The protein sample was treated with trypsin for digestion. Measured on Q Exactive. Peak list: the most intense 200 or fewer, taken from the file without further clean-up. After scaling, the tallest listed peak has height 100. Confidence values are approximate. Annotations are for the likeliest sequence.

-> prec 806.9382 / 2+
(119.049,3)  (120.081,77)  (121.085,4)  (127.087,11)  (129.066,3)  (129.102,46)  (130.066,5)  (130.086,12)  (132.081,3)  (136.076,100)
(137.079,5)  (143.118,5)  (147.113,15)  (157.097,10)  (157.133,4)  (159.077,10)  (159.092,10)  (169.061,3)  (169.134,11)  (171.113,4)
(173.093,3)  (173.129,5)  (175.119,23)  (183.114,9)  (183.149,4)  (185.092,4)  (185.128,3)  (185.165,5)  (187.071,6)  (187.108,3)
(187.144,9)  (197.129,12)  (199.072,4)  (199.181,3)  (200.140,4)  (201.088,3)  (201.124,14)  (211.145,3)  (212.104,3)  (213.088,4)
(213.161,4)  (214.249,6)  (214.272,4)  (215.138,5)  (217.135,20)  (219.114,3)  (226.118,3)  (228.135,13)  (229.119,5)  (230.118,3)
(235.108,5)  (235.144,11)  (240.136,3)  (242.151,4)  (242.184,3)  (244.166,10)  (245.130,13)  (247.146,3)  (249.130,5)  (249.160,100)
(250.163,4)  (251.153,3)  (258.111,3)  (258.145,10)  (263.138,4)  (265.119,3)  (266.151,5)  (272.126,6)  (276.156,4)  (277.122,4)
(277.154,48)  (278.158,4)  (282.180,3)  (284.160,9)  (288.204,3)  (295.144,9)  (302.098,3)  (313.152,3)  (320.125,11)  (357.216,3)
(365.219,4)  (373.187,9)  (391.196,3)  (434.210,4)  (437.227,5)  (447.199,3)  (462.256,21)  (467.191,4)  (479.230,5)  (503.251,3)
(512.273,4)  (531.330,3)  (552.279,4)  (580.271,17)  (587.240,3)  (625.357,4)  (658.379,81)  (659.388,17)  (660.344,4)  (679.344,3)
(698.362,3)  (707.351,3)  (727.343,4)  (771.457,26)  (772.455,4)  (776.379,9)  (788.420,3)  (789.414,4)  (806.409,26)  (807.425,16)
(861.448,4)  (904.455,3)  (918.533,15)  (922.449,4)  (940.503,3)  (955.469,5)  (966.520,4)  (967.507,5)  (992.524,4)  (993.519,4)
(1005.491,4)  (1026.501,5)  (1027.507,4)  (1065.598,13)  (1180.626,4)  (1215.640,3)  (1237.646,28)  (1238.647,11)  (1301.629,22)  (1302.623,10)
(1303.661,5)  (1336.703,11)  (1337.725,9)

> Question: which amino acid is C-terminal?
Lysine, symbol K.

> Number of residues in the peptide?
The peptide is 14 residues long.

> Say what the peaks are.
147.11 -> y1 +K | 276.16 -> y2 +E | 462.26 -> y4 +SV | 658.38 -> y6 +PV | 771.46 -> y7 +L | 918.53 -> y8 +F | 1065.60 -> y9 +F | 1180.63 -> y10 +D | 1237.65 -> y11 +G | 1336.70 -> y12 +V | 277.15 -> b2 +LY | 1337.73 -> b12 | 129.10 -> y1-H2O | 130.09 -> y1-NH3 | 258.15 -> y2-H2O | 357.22 -> y3-H2O | 660.34 -> y12-NH3++ | 249.16 -> a2 | 157.10 -> int. VG | 169.13 -> int. PV-CO | 183.15 -> int. LP-CO | 187.11 -> int. VS | 197.13 -> int. PV | 201.12 -> int. VE-CO | 211.15 -> int. LP | 229.12 -> int. VE | 235.14 -> int. YV-CO | 263.14 -> int. YV | 266.15 -> int. PVS-H2O | 272.13 -> int. VGD | 284.16 -> int. PVS | 295.14 -> int. FF | 320.13 -> int. GDF | 467.19 -> int. GDFF | 512.27 -> int. PVSVE | 120.08 -> F immonium | 136.08 -> Y immonium | 121.09 -> F immonium isotope | 137.08 -> Y immonium isotope | 250.16 -> a2 isotope | 278.16 -> b2 isotope | 772.46 -> y7 isotope | 1238.65 -> y11 isotope

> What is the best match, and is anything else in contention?
* LYVGDFFLPVSVEK, probability 99%

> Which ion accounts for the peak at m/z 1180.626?
For m/z 1180.626, the assignment is y10: the last 10 residues (DFFLPVSVEK), charge 1+.